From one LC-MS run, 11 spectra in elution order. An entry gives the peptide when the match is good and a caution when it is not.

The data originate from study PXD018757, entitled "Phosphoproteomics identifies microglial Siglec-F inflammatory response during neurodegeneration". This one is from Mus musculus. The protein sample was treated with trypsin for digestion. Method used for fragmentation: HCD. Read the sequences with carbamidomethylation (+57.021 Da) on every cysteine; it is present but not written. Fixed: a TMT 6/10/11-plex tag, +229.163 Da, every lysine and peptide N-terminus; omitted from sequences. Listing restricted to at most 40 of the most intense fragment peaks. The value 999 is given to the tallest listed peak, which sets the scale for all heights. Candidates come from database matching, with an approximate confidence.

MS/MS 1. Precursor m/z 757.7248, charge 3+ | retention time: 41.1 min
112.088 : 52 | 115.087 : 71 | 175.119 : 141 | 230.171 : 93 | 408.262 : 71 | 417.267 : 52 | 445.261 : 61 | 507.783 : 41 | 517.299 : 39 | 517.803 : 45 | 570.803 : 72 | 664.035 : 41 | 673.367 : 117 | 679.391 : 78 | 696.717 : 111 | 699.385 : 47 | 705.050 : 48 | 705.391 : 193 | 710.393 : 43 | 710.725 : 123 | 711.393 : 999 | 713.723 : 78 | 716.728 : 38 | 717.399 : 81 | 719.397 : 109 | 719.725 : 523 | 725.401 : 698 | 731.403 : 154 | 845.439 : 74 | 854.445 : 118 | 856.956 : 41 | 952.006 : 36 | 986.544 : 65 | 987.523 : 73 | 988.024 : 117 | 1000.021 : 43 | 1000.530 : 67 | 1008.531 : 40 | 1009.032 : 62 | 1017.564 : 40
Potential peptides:
- GGTPAGSTRGS[Phospho]PTRPNPPVR (confidence 80%)
- something unlisted (confidence 20%)
Assigned peaks: 112.088 -> imm(R-NH3); 175.119 -> y1; 230.171 -> tag ion; 417.267 -> a3; 445.261 -> b3; 507.783 -> b9++; 517.299 -> y9++; 517.803 -> y9++ 13C; 570.803 -> b11-H3PO4++; 679.391 -> y6

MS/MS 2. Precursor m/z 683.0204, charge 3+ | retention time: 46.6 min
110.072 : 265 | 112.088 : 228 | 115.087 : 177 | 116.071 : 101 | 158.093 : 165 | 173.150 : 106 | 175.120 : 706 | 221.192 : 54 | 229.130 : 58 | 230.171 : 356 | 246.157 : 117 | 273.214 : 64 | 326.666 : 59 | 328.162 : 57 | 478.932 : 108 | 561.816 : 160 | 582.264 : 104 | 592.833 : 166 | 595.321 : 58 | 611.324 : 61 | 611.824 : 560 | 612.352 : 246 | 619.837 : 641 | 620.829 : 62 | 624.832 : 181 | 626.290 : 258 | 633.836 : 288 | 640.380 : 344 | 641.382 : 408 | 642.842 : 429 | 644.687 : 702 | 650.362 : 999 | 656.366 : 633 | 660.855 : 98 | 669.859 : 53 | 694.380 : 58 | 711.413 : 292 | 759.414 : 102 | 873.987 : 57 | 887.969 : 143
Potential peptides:
- ARANS[Phospho]PPREFPPATAR (confidence 90%)
Assigned peaks: 112.088 -> imm(R-NH3); 158.093 -> y1-NH3; 175.120 -> y1; 229.130 -> y2-NH3; 230.171 -> tag ion; 246.157 -> y2; 273.214 -> a1; 595.321 -> y6-NH3; 611.324 -> y11-NH3++; 612.352 -> y6; 619.837 -> y11++; 650.362 -> prec-H3PO4+++; 711.413 -> b5-H3PO4; 759.414 -> y7

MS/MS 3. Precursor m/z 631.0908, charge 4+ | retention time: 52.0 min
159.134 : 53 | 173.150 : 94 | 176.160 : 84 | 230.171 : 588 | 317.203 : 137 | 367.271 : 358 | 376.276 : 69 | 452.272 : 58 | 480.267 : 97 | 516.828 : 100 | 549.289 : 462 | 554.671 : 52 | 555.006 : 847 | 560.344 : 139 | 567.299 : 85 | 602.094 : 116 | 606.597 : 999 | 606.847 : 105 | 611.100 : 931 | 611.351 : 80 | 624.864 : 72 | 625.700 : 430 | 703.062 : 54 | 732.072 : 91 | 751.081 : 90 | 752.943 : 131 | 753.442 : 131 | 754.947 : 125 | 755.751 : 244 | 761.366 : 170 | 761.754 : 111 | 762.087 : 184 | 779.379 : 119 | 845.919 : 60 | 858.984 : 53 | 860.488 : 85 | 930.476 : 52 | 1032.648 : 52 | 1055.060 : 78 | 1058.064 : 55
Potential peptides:
- SYS[Phospho]PDGKESPSDKK (confidence 90%)
- SYSPDGKES[Phospho]PSDKK (confidence 5%)
Localization is not certain.
Assigned peaks for the leading candidate: 230.171 -> tag ion; 317.203 -> b1; 367.271 -> y2++; 376.276 -> y1; 452.272 -> a2; 480.267 -> b2; 516.828 -> y5++; 549.289 -> b3-H3PO4; 555.006 -> y9+++; 560.344 -> y6++; 606.597 -> prec-H3PO4++++; 606.847 -> prec-H3PO4++++ 13C; 624.864 -> y7++; 625.700 -> y11+++; 761.366 -> b5-H3PO4; 845.919 -> b12-H3PO4++; 1032.648 -> y5

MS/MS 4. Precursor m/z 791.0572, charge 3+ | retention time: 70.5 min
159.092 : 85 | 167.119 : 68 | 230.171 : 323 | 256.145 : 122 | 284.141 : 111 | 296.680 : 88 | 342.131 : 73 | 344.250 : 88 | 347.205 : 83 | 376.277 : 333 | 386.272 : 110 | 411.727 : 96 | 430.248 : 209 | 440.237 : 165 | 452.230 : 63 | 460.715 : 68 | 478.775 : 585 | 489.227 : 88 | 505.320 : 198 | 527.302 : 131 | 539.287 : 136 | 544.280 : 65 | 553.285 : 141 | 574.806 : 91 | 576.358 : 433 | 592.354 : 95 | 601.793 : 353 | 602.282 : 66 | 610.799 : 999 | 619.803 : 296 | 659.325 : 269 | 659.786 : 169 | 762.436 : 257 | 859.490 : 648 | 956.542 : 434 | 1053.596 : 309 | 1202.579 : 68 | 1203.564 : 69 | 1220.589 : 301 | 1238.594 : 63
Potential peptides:
- RHS[Phospho]TEGPEDPPPWAEK (confidence 98%)
Assigned peaks: 159.092 -> imm(W); 230.171 -> tag ion; 256.145 -> int(PW-CO); 284.141 -> int(PW); 296.680 -> b3-H3PO4++; 342.131 -> int(PED); 347.205 -> b4-H3PO4++; 376.277 -> y1; 386.272 -> b1; 411.727 -> b5-H3PO4++; 430.248 -> y5++; 440.237 -> b6-H3PO4++; 452.230 -> int(PPWA); 460.715 -> b5++; 478.775 -> y6++; 489.227 -> b6++; 505.320 -> y2; 527.302 -> y7++; 553.285 -> b8-H3PO4++; 576.358 -> y3; 592.354 -> b3-H3PO4; 610.799 -> b9-H3PO4++; 659.325 -> b10-H3PO4++; 659.786 -> b9++; 762.436 -> y4; 859.490 -> y5; 956.542 -> y6; 1053.596 -> y7; 1220.589 -> b9-H3PO4

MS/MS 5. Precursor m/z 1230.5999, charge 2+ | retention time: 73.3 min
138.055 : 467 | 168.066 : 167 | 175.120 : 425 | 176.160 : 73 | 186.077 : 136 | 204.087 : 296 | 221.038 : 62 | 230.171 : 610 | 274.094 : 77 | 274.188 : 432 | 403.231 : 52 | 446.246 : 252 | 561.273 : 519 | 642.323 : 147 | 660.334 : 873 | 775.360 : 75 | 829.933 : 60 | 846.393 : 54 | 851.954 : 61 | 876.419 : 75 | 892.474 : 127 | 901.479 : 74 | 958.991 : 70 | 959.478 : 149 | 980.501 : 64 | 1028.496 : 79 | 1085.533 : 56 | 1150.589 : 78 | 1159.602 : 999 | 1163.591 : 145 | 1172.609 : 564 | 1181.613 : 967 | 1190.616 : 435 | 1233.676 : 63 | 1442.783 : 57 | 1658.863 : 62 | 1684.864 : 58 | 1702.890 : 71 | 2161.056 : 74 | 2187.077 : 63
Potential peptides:
- TDDVSEKTS[Phospho]LADQEEVR (confidence 85%)
- TDDVSEKT[Phospho]SLADQEEVR (confidence 10%)
Localization is not certain.
Assigned peaks for the leading candidate: 175.120 -> y1; 230.171 -> tag ion; 274.188 -> y2; 403.231 -> y3; 446.246 -> b2; 561.273 -> b3; 775.360 -> y6; 846.393 -> y7; 851.954 -> b12-H3PO4++; 876.419 -> b6; 901.479 -> y14-H3PO4++; 958.991 -> y15-H3PO4++; 959.478 -> y8; 980.501 -> b14-H3PO4++; 1028.496 -> y9-H3PO4; 1181.613 -> prec-H3PO4++; 1233.676 -> b7; 1702.890 -> b12-H3PO4

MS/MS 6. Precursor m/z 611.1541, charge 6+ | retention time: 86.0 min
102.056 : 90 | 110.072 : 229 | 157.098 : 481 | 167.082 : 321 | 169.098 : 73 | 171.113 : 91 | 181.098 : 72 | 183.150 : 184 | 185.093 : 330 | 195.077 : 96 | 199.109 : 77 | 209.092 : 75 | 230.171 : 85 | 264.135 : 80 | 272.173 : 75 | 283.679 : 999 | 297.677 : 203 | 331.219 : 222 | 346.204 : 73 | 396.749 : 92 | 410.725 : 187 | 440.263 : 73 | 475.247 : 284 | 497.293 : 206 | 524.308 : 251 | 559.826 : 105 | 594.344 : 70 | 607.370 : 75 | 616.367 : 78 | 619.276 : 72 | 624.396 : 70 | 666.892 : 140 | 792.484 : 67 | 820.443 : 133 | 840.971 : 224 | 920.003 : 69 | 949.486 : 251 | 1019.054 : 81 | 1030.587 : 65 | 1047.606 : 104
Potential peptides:
- TPS[Phospho]PPEEPSPLPSPTASPNHTLAPASPAPVRPR (confidence 95%)
Assigned peaks: 102.056 -> imm(E); 110.072 -> imm(H); 157.098 -> int(PS-CO); 167.082 -> int(PS-H2O); 169.098 -> int(AP); 171.113 -> int(PT-CO); 181.098 -> int(PT-H2O); 185.093 -> int(PS); 199.109 -> int(PT); 230.171 -> tag ion; 272.173 -> y2; 331.219 -> b1; 396.749 -> y7++; 440.263 -> y8++; 497.293 -> b3-H3PO4; 524.308 -> y10++; 559.826 -> y11++; 594.344 -> b4-H3PO4; 607.370 -> y5-NH3; 616.367 -> y12++; 624.396 -> y5; 666.892 -> y13++; 792.484 -> y7; 820.443 -> b6-H3PO4; 840.971 -> y16++; 920.003 -> y18++; 949.486 -> b7-H3PO4; 1019.054 -> y20++; 1030.587 -> y10-NH3; 1047.606 -> y10

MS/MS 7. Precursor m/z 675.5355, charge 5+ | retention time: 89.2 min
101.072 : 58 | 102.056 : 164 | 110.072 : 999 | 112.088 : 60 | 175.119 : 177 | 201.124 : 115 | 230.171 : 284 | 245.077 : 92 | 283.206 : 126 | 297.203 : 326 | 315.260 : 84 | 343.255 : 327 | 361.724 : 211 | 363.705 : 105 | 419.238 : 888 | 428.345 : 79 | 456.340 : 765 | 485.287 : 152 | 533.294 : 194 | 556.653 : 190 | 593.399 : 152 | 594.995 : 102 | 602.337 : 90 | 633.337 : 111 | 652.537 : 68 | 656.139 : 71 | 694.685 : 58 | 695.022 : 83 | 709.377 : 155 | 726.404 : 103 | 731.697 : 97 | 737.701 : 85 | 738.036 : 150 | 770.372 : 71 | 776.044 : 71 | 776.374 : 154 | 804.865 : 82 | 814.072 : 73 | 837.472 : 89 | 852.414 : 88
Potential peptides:
- LLHEDLDES[Phospho]DDDVDEKLQPSPNRR (confidence 99%)
Assigned peaks: 101.072 -> imm(Q); 102.056 -> imm(E); 110.072 -> imm(H); 112.088 -> imm(R-NH3); 175.119 -> y1; 230.171 -> tag ion; 245.077 -> int(ED); 297.203 -> b3++; 315.260 -> a1; 343.255 -> b1; 361.724 -> b4++; 363.705 -> y6++; 419.238 -> b5++; 428.345 -> a2; 456.340 -> b2; 485.287 -> y10+++; 533.294 -> b7++; 556.653 -> y12+++; 593.399 -> b3; 594.995 -> y13+++; 602.337 -> int(DEK); 633.337 -> y14+++; 709.377 -> y6-NH3; 726.404 -> y6; 804.865 -> b12-H3PO4++; 837.472 -> b5

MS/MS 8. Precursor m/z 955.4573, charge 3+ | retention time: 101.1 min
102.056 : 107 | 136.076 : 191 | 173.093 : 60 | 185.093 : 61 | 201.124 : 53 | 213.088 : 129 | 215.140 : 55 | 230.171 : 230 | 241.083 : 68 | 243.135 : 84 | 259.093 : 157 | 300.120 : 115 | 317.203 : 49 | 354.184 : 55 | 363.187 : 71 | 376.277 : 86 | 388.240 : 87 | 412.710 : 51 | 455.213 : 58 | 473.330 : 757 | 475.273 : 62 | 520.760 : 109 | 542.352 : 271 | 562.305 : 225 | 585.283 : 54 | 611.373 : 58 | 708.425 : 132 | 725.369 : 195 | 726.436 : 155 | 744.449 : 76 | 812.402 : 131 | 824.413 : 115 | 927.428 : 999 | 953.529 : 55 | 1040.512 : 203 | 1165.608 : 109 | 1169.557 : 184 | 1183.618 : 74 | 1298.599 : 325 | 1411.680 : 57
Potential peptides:
- SASSYSDIEEIATPDSSAPSS[Phospho]PK (confidence 98%)
Assigned peaks: 102.056 -> imm(E); 136.076 -> imm(Y); 173.093 -> int(AT); 185.093 -> int(PS); 213.088 -> int(PD); 215.140 -> int(IE-CO); 230.171 -> tag ion; 241.083 -> int(EE-H2O); 243.135 -> int(IE); 259.093 -> int(EE); 300.120 -> int(PDS); 317.203 -> b1; 376.277 -> y1; 388.240 -> b2; 412.710 -> y5++; 473.330 -> y2; 475.273 -> b3; 542.352 -> y3-H3PO4; 562.305 -> b4; 725.369 -> b5; 726.436 -> y5-H3PO4; 812.402 -> b6; 824.413 -> y5; 927.428 -> b7; 1040.512 -> b8; 1169.557 -> b9; 1183.618 -> y10-H3PO4; 1298.599 -> b10; 1411.680 -> b11

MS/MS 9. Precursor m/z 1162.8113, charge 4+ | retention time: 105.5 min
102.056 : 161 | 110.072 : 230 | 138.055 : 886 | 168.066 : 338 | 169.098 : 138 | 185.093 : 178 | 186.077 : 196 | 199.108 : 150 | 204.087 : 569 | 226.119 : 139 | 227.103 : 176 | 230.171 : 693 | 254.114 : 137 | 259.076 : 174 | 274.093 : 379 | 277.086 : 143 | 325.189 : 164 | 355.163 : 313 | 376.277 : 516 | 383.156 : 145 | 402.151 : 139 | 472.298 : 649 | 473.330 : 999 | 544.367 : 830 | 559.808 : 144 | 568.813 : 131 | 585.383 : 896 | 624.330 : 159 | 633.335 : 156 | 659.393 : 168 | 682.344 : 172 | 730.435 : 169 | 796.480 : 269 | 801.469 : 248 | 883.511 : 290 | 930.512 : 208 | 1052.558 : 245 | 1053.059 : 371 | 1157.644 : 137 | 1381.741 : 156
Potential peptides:
- IELPNSTSTEVEM[Oxidation]T[Phospho]PSSEASEPVQNGNLSHNIEAADAPK (confidence 25%)
- IELPNSTS[Phospho]TEVEM[Oxidation]TPSSEASEPVQNGNLSHNIEAADAPK (confidence 15%)
- IELPNST[Phospho]STEVEM[Oxidation]TPSSEASEPVQNGNLSHNIEAADAPK (confidence 15%)
- IELPNSTSTEVEM[Oxidation]TPSS[Phospho]EASEPVQNGNLSHNIEAADAPK (confidence 10%)
- something unlisted (confidence 35%)
Localization is not certain.
Assigned peaks for the leading candidate: 102.056 -> imm(E); 110.072 -> imm(H); 169.098 -> int(AP); 185.093 -> int(PS); 199.108 -> int(EP-CO); 227.103 -> int(EP); 230.171 -> tag ion; 259.076 -> int(EM[Oxidation]-H2O); 277.086 -> int(EM[Oxidation]); 325.189 -> int(LPN); 355.163 -> int(ADAP); 376.277 -> y1; 472.298 -> b2; 473.330 -> y2; 544.367 -> y3; 585.383 -> b3; 659.393 -> y4; 730.435 -> y5; 796.480 -> b5; 801.469 -> y6; 883.511 -> b6; 930.512 -> y7; 1052.558 -> y18++; 1053.059 -> y18++ 13C; 1157.644 -> y9; 1381.741 -> y11

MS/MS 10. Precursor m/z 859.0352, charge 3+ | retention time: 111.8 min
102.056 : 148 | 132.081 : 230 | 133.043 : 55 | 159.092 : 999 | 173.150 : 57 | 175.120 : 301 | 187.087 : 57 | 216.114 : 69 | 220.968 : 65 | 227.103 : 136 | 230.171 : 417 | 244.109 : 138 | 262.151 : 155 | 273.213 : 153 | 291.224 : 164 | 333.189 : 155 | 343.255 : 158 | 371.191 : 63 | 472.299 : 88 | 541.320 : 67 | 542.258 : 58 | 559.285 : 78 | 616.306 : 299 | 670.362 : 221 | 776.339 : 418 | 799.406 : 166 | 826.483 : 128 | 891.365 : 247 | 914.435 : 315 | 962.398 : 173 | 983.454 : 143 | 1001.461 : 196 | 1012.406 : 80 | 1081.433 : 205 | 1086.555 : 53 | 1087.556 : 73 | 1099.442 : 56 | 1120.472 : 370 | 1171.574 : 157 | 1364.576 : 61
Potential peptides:
- LES[Phospho]EEDSIGWGTADCGPEASR (confidence 99%)
Assigned peaks: 102.056 -> imm(E); 133.043 -> imm(C(cam)); 159.092 -> imm(W); 175.120 -> y1; 216.114 -> int(GW-CO); 227.103 -> int(PE); 230.171 -> tag ion; 244.109 -> int(GW); 262.151 -> y2; 333.189 -> y3; 343.255 -> b1; 472.299 -> b2; 541.320 -> b3-H3PO4; 542.258 -> y5-NH3; 559.285 -> y5; 616.306 -> y6; 670.362 -> b4-H3PO4; 776.339 -> y7; 799.406 -> b5-H3PO4; 891.365 -> y8; 914.435 -> b6-H3PO4; 962.398 -> y9; 1001.461 -> b7-H3PO4; 1012.406 -> b6; 1081.433 -> b7-H2O; 1099.442 -> b7; 1120.472 -> y11; 1171.574 -> b9-H3PO4

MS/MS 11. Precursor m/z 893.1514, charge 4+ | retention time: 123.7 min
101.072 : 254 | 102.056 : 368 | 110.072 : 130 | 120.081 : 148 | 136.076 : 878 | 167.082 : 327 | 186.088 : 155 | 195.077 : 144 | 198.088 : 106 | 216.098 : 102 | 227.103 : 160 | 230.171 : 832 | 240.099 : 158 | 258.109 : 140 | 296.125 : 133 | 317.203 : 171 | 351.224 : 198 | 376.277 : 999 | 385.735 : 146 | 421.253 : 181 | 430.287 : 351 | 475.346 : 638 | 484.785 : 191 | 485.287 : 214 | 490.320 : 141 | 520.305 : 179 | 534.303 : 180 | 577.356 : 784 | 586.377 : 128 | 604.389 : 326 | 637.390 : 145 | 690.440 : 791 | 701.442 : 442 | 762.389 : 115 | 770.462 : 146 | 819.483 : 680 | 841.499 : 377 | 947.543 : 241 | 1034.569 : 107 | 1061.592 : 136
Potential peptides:
- SLFLEQSS[Phospho]AGQYTNSDEEDGYAS[Phospho]PEVK (confidence 55%)
- SLFLEQSSAGQYTNS[Phospho]DEEDGYAS[Phospho]PEVK (confidence 15%)
- SLFLEQSSAGQYT[Phospho]NSDEEDGYAS[Phospho]PEVK (confidence 10%)
- SLFLEQSSAGQY[Phospho]TNSDEEDGYAS[Phospho]PEVK (confidence 10%)
Localization is not certain.
Assigned peaks for the leading candidate: 101.072 -> imm(Q); 102.056 -> imm(E); 120.081 -> imm(F); 136.076 -> imm(Y); 186.088 -> int(GQ); 198.088 -> int(QS-H2O); 216.098 -> int(QS); 227.103 -> int(PE); 230.171 -> tag ion; 240.099 -> int(EQ-H2O); 258.109 -> int(EQ); 317.203 -> b1; 351.224 -> y4++; 376.277 -> y1; 385.735 -> y5-H3PO4++; 421.253 -> y6-H3PO4++; 430.287 -> b2; 475.346 -> y2; 577.356 -> b3; 586.377 -> y3-H2O; 604.389 -> y3; 690.440 -> b4; 701.442 -> y4; 770.462 -> y5-H3PO4; 819.483 -> b5; 841.499 -> y6-H3PO4; 947.543 -> b6; 1034.569 -> b7; 1061.592 -> y8-H3PO4